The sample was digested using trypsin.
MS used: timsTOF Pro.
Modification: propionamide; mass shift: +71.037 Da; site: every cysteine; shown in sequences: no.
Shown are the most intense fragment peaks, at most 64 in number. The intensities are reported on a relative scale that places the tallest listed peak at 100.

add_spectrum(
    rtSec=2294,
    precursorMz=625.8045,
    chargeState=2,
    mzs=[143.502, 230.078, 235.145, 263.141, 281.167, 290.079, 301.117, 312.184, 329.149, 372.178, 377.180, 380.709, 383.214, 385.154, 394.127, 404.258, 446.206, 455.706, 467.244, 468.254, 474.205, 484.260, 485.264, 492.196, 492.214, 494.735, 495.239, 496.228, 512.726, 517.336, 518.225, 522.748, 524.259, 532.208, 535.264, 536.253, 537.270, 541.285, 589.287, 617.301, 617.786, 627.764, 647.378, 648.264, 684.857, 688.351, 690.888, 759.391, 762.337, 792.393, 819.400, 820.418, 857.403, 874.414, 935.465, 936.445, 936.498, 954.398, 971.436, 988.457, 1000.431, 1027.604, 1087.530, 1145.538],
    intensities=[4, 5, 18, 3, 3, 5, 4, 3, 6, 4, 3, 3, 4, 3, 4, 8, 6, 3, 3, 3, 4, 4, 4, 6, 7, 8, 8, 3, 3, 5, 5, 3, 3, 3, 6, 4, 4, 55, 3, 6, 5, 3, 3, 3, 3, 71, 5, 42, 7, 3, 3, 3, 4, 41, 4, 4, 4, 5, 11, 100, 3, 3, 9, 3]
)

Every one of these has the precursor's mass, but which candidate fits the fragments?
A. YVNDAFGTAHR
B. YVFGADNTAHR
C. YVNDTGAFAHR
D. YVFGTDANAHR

A. Matched ions (b and y): 13 for A, 7 for B, 10 for C and 6 for D.

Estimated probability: 0.99
Peak annotations:
* 312.18 = y2
* 383.21 = y3
* 484.26 = y4
* 541.29 = y5
* 688.35 = y6
* 759.39 = y7
* 874.41 = y8
* 988.46 = y9
* 494.74 = y9²⁺
* 1087.53 = y10
* 263.14 = b2
* 377.18 = b3
* 492.21 = b4
* 467.24 = y4-NH3
* 524.26 = y5-NH3
* 857.40 = y8-NH3
* 971.44 = y9-NH3
* 535.26 = y10-H2O²⁺
* 474.21 = b4-H2O
* 235.15 = a2
* 230.08 = internal-ND
* 301.12 = internal-NDA
* 495.24 = y9²⁺ isotope